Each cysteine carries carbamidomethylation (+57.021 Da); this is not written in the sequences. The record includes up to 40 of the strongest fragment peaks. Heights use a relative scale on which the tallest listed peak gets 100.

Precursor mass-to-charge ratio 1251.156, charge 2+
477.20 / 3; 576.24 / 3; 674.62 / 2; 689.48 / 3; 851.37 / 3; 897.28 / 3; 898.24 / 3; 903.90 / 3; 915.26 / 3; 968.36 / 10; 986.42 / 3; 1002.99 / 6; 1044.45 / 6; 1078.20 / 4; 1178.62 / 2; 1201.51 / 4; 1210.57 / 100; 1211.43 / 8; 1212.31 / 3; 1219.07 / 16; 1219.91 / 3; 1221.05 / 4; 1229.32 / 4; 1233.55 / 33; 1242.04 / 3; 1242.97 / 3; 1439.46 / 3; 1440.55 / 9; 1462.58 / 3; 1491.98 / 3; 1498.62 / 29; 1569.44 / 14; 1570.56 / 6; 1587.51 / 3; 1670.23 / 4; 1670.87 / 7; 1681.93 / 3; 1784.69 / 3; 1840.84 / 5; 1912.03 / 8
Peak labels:
y5: 477.20
y6 +V: 576.24
y7 +L: 689.48
y10 +EII: 1044.45
y14: 1498.62
y16 +TA: 1670.87
y18 +GL: 1840.84
y19 +A: 1912.03
y21^2+ +KD: 1078.20
b12: 1229.32
y9-H2O: 897.28
b10-NH3: 986.42
b14-H2O: 1439.46
b14-NH3: 1440.55
a12: 1201.51
a17: 1784.69
b15-NH3 or y15: 1569.44
precursor-H2O^2+: 1242.04
Best match: QAM(+15.99)KDAGLTAPEIDEIILVGGSTR
Chance of being right: 99%
Modifications: oxidation on M3
Elemental formula: C106H181N29O38S
Theoretical neutral mass: 2500.2843 Da
Matched intensity: 34%
Bonds covered: 10 of 23
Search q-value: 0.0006
Source protein: Chaperone protein DnaK (dnaK, A0A2T5ILN3)
Location: 293-316
Measured neutral mass: 2500.297 Da

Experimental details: The biological material was derived from Trichococcus patagoniensis. Sample conditions: strain: DSM 18806T; material: cells; treatment: growth at 30 °C; extract: French press lysate, in-gel tryptic digest; fraction: gel slice a. The proteins were cleaved with trypsin. For these measurements the instrument was LTQ Orbitrap and fragmentation was done by CID. Fragment tolerance: 0.5 m/z.